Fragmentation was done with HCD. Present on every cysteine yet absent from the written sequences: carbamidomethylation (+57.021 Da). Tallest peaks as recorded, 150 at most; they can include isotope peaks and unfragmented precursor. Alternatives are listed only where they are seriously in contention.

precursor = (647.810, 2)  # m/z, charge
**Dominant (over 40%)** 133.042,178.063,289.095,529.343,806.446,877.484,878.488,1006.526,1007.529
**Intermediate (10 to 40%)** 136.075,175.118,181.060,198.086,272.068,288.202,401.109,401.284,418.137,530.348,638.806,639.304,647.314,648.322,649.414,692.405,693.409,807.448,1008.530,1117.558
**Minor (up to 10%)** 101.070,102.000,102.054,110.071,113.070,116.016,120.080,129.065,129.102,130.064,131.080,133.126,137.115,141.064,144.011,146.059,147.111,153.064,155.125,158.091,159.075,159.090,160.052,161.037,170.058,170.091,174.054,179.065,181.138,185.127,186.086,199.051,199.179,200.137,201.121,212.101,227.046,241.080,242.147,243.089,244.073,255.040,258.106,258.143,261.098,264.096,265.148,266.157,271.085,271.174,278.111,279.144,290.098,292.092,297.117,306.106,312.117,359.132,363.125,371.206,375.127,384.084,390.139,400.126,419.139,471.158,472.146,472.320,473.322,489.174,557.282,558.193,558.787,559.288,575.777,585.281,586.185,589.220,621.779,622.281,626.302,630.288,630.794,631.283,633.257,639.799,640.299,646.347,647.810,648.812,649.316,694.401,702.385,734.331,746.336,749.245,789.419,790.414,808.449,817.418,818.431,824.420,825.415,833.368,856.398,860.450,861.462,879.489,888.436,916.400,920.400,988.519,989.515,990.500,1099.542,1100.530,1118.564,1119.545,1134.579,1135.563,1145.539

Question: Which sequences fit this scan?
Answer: CQEANYGALLR
Match probability: 0.99

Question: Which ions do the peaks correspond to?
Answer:
175.12  y1 +R
288.20  y2 +L
401.28  y3 +L
472.32  y4 +A
529.34  y5 +G
692.41  y6 +Y
806.45  y7 +N
877.48  y8 +A
1006.53  y9 +E
1134.58  y10 +Q
289.10  b2 +CQ
418.14  b3 +E
489.17  b4 +A
158.09  y1-NH3
271.17  y2-NH3
789.42  y7-NH3
860.45  y8-NH3
988.52  y9-H2O
1117.56  y10-NH3
558.79  y10-H2O²⁺
271.09  b2-H2O
272.07  b2-NH3
400.13  b3-H2O
401.11  b3-NH3
471.16  b4-H2O
472.15  b4-NH3
586.19  b5-NH3
749.25  b6-NH3
133.04  a1
261.10  a2
390.14  a3
638.81  p-H2O²⁺
647.81  p²⁺
129.07  int. GA
185.13  int. AL
186.09  int. AN
242.15  int. GAL
258.11  int. QE
278.11  int. NY
101.07  Imm-Q
102.05  Imm-E
136.08  Imm-Y
290.10  b2 iso1
419.14  b3 iso1
473.32  y4 iso1
530.35  y5 iso1
559.29  y10-H2O²⁺ iso1
639.30  p-H2O²⁺ iso1
693.41  y6 iso1
807.45  y7 iso1
808.45  y7 iso2
878.49  y8 iso1
879.49  y8 iso2
1007.53  y9 iso1
1008.53  y9 iso2
1118.56  y10-NH3 iso1